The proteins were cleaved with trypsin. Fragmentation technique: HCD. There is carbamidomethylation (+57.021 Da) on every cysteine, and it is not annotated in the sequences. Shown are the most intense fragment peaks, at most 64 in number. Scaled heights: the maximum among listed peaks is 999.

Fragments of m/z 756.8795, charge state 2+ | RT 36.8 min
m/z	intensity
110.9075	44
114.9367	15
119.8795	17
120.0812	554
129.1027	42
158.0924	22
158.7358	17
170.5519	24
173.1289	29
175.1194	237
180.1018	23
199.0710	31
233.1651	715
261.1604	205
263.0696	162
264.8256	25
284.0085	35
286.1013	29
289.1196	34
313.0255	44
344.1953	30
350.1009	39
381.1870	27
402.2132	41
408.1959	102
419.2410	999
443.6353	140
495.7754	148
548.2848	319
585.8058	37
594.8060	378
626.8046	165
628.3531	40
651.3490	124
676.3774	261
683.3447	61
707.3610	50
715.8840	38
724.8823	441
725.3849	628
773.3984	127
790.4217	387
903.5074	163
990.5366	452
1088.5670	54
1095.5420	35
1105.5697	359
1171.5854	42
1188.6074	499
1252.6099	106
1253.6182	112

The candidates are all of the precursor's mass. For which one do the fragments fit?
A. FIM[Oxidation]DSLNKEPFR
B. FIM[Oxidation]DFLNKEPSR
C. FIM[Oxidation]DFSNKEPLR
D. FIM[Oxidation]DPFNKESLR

Choice A (FIM[Oxidation]DSLNKEPFR). The matched b and y ions number 14 for A, 9 for B, 9 for C and 9 for D.

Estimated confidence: secure
Ion assignments: 120.0812 -> imm. F; 158.0924 -> y1-NH3; 175.1194 -> y1; 233.1651 -> a2; 261.1604 -> b2; 263.0696 -> int. M[Oxidation]D; 344.1953 -> b3-CH4SO; 350.1009 -> int. M[Oxidation]DS; 402.2132 -> y3-NH3; 408.1959 -> b3; 419.2410 -> y3; 495.7754 -> y8 2+; 548.2848 -> y4; 594.8060 -> y10-CH4SO 2+; 626.8046 -> y10 2+; 651.3490 -> y11-CH4SO 2+; 676.3774 -> y5; 683.3447 -> y11 2+; 724.8823 -> p-CH4SO 2+; 725.3849 -> p-CH4SO 2+ isotope; 773.3984 -> y6-NH3; 790.4217 -> y6; 903.5074 -> y7; 990.5366 -> y8; 1105.5697 -> y9; 1188.6074 -> y10-CH4SO; 1252.6099 -> y10; 1253.6182 -> y10 isotope